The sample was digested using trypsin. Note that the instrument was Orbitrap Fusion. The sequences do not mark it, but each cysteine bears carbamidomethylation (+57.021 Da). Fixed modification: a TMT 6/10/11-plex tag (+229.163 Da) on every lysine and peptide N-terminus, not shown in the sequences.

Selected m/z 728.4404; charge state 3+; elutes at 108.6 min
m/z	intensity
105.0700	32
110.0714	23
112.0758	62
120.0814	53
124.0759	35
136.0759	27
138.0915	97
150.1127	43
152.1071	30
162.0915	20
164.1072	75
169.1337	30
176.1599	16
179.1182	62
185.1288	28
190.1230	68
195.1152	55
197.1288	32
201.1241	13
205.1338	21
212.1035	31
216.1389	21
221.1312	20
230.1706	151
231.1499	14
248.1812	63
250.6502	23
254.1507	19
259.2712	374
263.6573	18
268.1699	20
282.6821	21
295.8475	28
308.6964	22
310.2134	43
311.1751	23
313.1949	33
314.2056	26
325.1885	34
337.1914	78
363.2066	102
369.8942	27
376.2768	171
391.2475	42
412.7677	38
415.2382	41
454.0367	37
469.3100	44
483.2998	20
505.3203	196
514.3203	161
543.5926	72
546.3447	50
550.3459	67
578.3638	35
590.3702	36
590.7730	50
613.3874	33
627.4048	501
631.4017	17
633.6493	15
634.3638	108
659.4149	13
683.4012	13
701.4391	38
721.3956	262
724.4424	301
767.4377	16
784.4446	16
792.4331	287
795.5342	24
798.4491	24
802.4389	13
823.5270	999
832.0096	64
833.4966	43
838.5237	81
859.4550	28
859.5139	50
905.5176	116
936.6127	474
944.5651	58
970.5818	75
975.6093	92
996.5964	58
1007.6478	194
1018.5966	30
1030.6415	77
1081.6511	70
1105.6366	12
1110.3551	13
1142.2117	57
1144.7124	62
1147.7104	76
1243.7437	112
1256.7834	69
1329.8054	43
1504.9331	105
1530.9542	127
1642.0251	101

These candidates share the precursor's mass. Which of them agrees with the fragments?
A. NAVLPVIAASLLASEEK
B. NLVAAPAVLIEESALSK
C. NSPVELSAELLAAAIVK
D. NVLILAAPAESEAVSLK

Final answer: A, NAVLPVIAASLLASEEK. b and y ions that find a matching peak: 13 for A, 3 for B, 1 for C and 1 for D.

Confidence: 0.99
Matched peaks: b6 at 823.5270 | b4 at 627.4048 | b7 at 936.6127 | y5 at 792.4331 | y4 at 721.3956 | y2 at 505.3203 | b8 at 1007.6478 | y1 at 376.2768 | b3 at 514.3203 | whole tag at 230.1706 | y6 at 905.5176 | y3 at 634.3638 | b10-18 at 1147.7104 | VLP internal at 310.2134 | PV internal at 197.1288 | PV-28 internal at 169.1337 | y7 at 1018.5966 | IA internal at 185.1288 | a6 at 795.5342 | SL internal at 201.1241 | y8 at 1105.6366